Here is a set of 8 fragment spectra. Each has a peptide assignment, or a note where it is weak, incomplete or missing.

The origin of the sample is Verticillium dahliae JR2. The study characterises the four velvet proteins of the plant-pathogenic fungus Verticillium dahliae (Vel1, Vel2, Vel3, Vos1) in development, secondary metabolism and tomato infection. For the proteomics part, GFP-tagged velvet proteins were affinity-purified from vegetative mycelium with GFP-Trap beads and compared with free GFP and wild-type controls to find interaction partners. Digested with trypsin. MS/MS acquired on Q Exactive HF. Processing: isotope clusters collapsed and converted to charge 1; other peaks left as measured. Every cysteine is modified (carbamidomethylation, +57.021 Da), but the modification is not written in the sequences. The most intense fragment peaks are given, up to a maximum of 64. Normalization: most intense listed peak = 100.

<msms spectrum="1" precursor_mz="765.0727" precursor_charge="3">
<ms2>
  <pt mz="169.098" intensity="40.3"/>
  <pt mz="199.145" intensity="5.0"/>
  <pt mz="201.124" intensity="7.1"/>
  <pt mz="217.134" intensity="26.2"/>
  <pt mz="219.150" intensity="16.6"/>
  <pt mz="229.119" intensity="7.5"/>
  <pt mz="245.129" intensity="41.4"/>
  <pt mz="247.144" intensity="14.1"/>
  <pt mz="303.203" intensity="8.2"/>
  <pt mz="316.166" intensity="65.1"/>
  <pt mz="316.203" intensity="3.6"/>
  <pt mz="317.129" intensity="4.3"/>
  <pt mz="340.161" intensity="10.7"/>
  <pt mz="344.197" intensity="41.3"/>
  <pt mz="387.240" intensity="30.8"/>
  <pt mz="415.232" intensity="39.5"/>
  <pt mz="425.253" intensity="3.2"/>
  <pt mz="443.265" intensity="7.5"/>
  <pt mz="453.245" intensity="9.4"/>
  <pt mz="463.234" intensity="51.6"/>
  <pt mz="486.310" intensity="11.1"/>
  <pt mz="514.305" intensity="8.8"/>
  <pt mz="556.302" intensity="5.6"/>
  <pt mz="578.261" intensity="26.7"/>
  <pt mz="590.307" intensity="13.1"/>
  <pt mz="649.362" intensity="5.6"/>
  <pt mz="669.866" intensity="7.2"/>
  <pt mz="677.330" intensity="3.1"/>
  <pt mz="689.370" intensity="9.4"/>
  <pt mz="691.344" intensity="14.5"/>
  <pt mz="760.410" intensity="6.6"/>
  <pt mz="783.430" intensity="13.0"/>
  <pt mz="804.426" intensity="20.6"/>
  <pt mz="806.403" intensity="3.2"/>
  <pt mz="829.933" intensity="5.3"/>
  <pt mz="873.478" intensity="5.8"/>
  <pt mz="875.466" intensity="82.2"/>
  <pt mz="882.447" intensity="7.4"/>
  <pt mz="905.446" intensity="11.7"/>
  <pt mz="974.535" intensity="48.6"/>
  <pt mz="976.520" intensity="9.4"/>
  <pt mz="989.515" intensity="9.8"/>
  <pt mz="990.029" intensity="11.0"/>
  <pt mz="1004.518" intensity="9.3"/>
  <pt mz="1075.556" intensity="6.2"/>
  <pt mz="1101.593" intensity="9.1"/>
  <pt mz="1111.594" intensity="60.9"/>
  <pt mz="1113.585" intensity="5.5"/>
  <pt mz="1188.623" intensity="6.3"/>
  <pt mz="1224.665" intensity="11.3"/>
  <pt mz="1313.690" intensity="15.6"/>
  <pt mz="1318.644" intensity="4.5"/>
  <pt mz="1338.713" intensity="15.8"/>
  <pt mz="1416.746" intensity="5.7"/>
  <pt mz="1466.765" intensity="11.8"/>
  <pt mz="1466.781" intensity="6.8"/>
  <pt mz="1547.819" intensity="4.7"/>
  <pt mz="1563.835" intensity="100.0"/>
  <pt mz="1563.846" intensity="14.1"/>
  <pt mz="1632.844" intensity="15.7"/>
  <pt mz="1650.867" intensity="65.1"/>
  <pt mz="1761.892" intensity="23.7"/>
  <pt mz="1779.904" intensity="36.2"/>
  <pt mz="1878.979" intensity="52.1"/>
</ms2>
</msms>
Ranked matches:
  APFVVESPGANLHVALIDCGVK	confident, 99%
Theoretical neutral mass: 2292.1936 Da; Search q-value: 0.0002; Neutral mass: 2292.196 Da
Labelled peaks:
- b2, 169.098
- internal VV, 199.145
- internal VE-28, 201.124
- internal PF-28, 217.134
- internal FV-28, 219.150
- internal VE, 229.119
- internal PF, 245.129
- internal FV, 247.144
- y3, 303.203
- b3, 316.166
- internal CGV, 317.129
- internal PGAN, 340.161
- internal PFV, 344.197
- a4, 387.240
- b4, 415.232
- internal PFVV, 443.265
- internal PGANL, 453.245
- y4, 463.234
- a5, 486.310
- b5, 514.305
- y10^2+, 556.302
- y5, 578.261
- internal PGANLH, 590.307
- y12^2+, 669.866
- y6, 691.344
- y7, 804.426
- y8, 875.466
- y9, 974.535
- y19^2+, 989.515
- y10, 1111.594
- y11, 1224.665
- y12, 1338.713
- y14, 1466.781
- y15, 1563.835
- y16-18, 1632.844
- y16, 1650.867
- y17-18, 1761.892
- y17, 1779.904
- y18, 1878.979

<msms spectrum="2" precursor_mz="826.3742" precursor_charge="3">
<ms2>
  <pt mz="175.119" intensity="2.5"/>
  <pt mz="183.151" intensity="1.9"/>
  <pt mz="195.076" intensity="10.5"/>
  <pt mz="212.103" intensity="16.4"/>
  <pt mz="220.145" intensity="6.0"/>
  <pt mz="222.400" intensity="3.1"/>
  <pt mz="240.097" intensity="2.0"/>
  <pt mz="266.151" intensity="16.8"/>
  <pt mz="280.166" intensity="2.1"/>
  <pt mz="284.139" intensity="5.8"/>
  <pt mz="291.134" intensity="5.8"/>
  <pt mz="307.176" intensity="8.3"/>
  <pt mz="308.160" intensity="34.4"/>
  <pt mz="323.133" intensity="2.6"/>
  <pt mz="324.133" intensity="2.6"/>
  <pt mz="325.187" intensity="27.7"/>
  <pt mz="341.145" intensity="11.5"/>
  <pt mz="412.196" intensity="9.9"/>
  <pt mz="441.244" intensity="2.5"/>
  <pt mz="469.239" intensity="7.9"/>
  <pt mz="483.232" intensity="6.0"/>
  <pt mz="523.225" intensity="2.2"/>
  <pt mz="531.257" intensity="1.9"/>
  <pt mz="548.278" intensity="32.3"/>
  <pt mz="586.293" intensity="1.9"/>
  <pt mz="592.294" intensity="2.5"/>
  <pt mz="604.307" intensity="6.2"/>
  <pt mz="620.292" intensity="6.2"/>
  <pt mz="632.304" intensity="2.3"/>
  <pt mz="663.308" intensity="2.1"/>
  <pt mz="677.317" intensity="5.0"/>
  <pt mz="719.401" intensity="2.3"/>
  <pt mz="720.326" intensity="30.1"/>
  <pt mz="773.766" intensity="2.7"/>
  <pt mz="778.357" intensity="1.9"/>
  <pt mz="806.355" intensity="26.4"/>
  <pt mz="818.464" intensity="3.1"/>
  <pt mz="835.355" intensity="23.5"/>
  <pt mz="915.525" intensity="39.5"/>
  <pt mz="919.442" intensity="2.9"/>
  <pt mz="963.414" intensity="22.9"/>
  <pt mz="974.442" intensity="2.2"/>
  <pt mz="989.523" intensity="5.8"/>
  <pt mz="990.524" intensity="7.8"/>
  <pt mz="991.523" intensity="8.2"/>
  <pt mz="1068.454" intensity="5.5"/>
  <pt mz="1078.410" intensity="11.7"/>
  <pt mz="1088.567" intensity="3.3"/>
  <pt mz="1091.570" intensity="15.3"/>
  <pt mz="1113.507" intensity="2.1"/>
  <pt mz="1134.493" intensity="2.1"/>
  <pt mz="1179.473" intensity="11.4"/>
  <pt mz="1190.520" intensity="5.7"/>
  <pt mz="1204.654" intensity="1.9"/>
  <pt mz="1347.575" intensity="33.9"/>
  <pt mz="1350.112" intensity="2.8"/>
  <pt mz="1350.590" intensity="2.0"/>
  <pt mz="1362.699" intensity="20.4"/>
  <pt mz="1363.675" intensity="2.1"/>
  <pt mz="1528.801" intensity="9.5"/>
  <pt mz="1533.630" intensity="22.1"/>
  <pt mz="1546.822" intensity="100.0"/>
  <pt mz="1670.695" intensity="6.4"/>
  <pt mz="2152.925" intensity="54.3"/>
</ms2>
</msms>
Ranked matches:
  NPLPWQAHGEPATDGADGDGAGTSR	confident, 99%
Theoretical neutral mass: 2476.1003 Da; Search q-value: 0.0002; Neutral mass: 2476.101 Da
Labelled peaks:
- y1, 175.119
- b2-17, 195.076
- b2, 212.103
- internal PW, 284.139
- b3-18, 307.176
- b3-17, 308.160
- b3, 325.187
- internal PWQ, 412.196
- internal PWQA, 483.232
- y6-17, 531.257
- y6, 548.278
- internal PWQAH, 620.292
- y7, 663.308
- internal PWQAHG, 677.317
- y8, 720.326
- y9, 835.355
- y11, 963.414
- y22-17^2+, 1068.454
- b10-17, 1113.507
- y13, 1179.473
- y15, 1347.575
- y17, 1533.630
- y18, 1670.695
- y22, 2152.925

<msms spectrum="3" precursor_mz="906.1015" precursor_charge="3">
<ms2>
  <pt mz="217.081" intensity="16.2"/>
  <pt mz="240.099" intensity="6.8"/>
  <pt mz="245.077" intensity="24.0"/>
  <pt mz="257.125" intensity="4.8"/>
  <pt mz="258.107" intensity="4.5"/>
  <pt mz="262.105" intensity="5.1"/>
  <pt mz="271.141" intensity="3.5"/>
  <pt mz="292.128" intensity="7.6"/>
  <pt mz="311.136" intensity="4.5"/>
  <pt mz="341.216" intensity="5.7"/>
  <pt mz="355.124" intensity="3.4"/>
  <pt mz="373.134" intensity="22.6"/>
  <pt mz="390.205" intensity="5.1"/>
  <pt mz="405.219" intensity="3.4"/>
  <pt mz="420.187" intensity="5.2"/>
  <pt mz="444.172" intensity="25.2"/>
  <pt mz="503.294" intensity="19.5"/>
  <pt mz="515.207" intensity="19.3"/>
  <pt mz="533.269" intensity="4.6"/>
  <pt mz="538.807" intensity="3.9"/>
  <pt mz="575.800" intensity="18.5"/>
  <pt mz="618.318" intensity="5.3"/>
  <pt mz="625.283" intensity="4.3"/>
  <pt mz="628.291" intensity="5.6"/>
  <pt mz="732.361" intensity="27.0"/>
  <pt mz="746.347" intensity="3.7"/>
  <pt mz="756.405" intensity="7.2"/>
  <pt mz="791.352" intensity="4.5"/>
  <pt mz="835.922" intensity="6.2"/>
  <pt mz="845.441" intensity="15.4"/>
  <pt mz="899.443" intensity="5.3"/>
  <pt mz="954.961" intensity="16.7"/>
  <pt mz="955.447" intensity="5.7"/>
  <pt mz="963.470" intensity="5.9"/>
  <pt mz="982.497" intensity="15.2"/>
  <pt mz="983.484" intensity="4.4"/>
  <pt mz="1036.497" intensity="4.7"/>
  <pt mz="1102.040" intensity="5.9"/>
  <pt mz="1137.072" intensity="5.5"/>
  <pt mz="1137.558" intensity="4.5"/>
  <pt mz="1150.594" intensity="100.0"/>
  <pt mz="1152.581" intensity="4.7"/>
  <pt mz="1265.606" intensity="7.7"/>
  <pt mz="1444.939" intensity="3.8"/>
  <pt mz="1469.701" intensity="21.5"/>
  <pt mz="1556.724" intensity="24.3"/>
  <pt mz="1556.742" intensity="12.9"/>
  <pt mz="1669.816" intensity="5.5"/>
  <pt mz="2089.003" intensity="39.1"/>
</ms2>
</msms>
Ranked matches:
  DEQAALYQQLSGFDPAHINDITNR	confident, 99%
Theoretical neutral mass: 2715.2889 Da; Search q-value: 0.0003; Neutral mass: 2715.283 Da
Labelled peaks:
- a2, 217.081
- internal EQ-18, 240.099
- b2, 245.077
- internal QQ, 257.125
- internal EQ, 258.107
- internal QAA, 271.141
- internal YQ, 292.128
- b3-18, 355.124
- b3, 373.134
- y3, 390.205
- internal YQQ, 420.187
- b4, 444.172
- y4, 503.294
- b5, 515.207
- internal LYQQ, 533.269
- y10^2+, 575.800
- y5, 618.318
- b6, 628.291
- y6, 732.361
- b7, 791.352
- y7, 845.441
- y16^2+, 899.443
- y17-17^2+, 954.961
- y17^2+, 963.470
- y8, 982.497
- y9-17, 1036.497
- y20^2+, 1137.072
- y10, 1150.594
- y11, 1265.606
- y13, 1469.701
- y14, 1556.742
- y15, 1669.816
- y18, 2089.003

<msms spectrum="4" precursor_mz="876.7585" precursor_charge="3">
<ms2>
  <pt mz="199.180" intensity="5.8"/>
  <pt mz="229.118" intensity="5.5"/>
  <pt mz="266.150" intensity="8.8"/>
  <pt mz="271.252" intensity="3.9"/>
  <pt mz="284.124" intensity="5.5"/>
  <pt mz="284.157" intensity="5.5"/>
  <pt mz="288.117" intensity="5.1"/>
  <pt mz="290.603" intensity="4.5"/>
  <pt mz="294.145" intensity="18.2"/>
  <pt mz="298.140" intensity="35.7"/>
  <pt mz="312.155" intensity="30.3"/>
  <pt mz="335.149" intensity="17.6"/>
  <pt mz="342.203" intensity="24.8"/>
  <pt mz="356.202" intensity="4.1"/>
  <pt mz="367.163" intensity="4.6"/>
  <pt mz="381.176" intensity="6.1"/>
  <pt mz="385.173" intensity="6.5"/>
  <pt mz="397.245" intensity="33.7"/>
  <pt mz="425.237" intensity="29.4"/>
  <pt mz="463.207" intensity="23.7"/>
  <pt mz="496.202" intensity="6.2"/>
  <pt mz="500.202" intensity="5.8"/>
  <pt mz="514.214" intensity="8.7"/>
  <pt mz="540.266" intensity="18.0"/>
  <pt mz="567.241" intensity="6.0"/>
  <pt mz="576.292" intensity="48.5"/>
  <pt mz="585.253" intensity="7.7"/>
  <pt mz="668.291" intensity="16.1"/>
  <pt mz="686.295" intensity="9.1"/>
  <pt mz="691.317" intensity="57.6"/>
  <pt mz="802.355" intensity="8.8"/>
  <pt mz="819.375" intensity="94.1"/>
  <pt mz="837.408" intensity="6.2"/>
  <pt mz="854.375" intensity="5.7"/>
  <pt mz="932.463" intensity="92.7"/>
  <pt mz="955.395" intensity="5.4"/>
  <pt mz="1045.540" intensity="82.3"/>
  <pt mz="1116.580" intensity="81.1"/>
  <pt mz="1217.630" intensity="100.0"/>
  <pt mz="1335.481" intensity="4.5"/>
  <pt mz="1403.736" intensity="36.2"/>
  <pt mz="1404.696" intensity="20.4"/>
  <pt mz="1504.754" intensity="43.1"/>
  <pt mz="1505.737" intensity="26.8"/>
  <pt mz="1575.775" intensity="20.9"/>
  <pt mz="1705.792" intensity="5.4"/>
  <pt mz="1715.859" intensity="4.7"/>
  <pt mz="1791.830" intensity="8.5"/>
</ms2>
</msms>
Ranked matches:
  (-17.03)-QSLLDPAESEATWTALLQDLQCR	confident, 99%
Theoretical neutral mass: 2627.2537 Da; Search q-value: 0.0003; Neutral mass: 2627.254 Da
Labelled peaks:
- internal LD, 229.118
- internal DPA, 284.124
- a3, 284.157
- internal AES, 288.117
- b3-18, 294.145
- internal PAE, 298.140
- b3, 312.155
- y2, 335.149
- internal LLD, 342.203
- internal PAES, 385.173
- a4, 397.245
- b4, 425.237
- y3, 463.207
- internal PAESE, 514.214
- b5, 540.266
- y4, 576.292
- internal PAESEA, 585.253
- y5, 691.317
- y6-17, 802.355
- y6, 819.375
- y7, 932.463
- y8, 1045.540
- y9, 1116.580
- y10, 1217.630
- y12, 1504.754

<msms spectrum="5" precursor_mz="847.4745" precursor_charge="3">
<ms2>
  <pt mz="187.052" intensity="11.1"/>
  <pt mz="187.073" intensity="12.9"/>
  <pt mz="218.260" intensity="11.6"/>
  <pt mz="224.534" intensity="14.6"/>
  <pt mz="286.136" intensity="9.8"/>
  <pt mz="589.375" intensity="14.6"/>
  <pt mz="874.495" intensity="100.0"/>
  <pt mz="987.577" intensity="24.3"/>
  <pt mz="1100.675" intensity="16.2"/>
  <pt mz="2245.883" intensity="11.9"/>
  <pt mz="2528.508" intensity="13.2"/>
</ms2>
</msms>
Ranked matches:
  DLGATLNPFAAQQLLIGVETLSLR	possible, 60%
Neutral mass: 2539.402 Da
Labelled peaks:
- b3, 286.136
- y5, 589.375
- y8, 874.495
- y9, 987.577
- y10, 1100.675

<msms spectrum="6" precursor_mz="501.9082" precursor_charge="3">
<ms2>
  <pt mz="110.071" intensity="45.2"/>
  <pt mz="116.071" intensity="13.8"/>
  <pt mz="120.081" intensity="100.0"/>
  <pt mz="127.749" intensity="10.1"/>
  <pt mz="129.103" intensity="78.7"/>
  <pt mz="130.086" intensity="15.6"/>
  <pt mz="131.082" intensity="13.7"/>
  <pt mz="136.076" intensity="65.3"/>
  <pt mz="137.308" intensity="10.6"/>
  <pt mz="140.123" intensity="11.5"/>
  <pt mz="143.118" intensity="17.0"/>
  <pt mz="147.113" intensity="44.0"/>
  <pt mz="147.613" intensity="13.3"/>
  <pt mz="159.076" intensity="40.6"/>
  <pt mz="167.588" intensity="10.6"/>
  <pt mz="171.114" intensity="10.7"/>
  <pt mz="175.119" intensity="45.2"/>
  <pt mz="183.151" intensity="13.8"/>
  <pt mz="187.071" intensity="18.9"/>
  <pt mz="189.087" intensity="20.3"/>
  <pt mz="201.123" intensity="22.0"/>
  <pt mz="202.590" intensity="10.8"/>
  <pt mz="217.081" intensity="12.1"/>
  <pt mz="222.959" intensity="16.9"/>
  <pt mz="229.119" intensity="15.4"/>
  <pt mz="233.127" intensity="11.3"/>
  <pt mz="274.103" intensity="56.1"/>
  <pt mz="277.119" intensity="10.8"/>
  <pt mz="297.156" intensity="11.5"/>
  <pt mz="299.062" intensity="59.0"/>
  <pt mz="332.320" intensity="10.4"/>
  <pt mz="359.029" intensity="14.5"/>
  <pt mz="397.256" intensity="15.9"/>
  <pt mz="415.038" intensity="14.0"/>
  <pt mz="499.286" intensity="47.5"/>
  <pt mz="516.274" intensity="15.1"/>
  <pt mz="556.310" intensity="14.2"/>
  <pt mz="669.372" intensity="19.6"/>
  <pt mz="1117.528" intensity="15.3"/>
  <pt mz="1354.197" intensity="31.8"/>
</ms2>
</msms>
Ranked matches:
  TGDIGEFDSQGHLK	probable, 90%
Theoretical neutral mass: 1502.7001 Da; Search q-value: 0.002; Neutral mass: 1502.703 Da
Labelled peaks:
- immonium H, 110.071
- immonium F, 120.081
- y1-18, 129.103
- y1-17, 130.086
- a2, 131.082
- y1, 147.113
- b2, 159.076
- b3, 274.103
- y3, 397.256
- y6, 669.372
- y10, 1117.528

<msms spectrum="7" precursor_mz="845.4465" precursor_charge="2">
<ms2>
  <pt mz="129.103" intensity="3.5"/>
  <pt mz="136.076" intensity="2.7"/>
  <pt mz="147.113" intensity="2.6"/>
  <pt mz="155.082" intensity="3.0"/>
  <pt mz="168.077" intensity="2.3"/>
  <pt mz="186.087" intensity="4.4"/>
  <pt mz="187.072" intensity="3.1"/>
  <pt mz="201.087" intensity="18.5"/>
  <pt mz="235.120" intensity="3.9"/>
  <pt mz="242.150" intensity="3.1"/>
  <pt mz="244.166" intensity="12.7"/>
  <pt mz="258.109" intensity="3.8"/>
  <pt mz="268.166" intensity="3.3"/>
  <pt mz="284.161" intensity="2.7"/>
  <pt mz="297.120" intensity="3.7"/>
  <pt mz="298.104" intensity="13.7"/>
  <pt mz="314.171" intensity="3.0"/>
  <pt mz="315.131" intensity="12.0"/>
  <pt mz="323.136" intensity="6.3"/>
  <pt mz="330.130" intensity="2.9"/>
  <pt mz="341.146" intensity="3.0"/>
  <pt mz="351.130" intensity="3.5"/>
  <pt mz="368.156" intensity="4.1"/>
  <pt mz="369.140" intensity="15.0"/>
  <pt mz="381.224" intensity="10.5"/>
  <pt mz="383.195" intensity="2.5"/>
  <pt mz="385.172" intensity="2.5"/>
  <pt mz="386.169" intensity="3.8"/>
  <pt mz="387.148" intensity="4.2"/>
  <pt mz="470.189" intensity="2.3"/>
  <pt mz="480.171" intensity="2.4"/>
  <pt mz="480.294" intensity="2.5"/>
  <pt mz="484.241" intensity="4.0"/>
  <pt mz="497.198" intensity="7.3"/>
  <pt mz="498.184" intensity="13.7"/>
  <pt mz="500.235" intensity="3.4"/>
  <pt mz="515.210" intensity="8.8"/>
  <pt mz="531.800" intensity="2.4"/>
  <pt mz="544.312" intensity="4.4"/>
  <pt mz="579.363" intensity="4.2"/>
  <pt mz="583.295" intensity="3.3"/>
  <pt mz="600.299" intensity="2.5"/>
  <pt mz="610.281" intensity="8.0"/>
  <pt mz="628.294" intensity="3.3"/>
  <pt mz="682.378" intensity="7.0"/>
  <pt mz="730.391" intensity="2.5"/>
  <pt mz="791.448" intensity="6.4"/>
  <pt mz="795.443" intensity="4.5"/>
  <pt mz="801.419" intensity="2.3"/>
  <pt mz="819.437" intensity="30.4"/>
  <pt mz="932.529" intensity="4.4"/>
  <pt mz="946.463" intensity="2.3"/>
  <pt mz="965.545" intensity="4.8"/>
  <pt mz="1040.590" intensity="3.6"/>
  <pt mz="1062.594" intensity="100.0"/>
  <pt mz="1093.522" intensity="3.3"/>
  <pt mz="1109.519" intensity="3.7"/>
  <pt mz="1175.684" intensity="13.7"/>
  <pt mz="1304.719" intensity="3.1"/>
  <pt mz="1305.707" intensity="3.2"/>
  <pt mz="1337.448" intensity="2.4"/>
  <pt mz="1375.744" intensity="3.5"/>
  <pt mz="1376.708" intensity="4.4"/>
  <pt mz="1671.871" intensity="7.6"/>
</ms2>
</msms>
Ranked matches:
  QGEAELPGLTDVVHPK	confident, 99%
Theoretical neutral mass: 1688.8733 Da; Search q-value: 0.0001; Neutral mass: 1688.878 Da
Labelled peaks:
- y1-18, 129.103
- y1, 147.113
- internal PG, 155.082
- b2-18, 168.077
- b2, 186.087
- internal GE, 187.072
- internal EA, 201.087
- internal HP, 235.120
- y2, 244.166
- internal GEA, 258.109
- internal LPG, 268.166
- b3-18, 297.120
- b3-17, 298.104
- internal AEL, 314.171
- b3, 315.131
- internal EAE, 330.130
- b4-18, 368.156
- b4-17, 369.140
- y3, 381.224
- b4, 386.169
- y4, 480.294
- internal PGLTD, 484.241
- b5-18, 497.198
- b5-17, 498.184
- b5, 515.210
- y10^2+, 531.800
- y5, 579.363
- a6, 600.299
- b6-18, 610.281
- b6, 628.294
- y7, 795.443
- y9, 965.545
- y10, 1062.594
- b11-18, 1093.522
- y11, 1175.684
- y12, 1304.719

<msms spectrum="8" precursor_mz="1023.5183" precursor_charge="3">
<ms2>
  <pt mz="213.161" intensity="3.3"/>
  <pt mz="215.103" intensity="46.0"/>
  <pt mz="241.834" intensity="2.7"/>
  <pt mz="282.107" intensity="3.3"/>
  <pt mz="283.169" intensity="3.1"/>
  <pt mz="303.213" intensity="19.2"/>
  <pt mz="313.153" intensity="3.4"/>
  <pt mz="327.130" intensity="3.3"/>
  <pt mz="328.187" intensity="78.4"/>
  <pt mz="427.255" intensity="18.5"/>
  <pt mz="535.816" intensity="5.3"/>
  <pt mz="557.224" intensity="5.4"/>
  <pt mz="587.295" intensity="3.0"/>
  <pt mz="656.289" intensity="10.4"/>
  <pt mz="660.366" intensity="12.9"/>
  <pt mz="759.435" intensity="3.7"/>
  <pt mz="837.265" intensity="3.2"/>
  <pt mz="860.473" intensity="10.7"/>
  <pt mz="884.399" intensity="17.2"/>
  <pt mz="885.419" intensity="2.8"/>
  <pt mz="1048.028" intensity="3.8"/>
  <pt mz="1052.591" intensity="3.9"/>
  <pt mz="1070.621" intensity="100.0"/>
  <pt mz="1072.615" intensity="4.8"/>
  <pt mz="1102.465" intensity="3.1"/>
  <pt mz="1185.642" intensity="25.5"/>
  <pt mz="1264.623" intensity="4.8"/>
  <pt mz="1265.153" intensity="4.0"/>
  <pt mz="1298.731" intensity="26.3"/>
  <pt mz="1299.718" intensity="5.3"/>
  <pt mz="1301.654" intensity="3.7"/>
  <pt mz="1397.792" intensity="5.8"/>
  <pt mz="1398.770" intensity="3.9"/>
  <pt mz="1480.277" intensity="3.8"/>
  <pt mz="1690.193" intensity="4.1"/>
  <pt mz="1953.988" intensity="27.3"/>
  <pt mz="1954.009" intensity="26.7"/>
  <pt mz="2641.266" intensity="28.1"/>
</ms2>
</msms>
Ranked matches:
  DVLVWDTQGTPSDEQVLDPLTVLEDKR	probable, 90%
Theoretical neutral mass: 3067.5350 Da; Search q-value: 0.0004; Neutral mass: 3067.533 Da
Labelled peaks:
- internal VL, 213.161
- b2, 215.103
- y2, 303.213
- b3, 328.187
- b4, 427.255
- y9^2+, 535.816
- internal PSDEQV, 656.289
- y5, 660.366
- y6, 759.435
- y7, 860.473
- y19-17^2+, 1048.028
- y9, 1070.621
- y10, 1185.642
- y11, 1298.731
- y12, 1397.792
- y17, 1954.009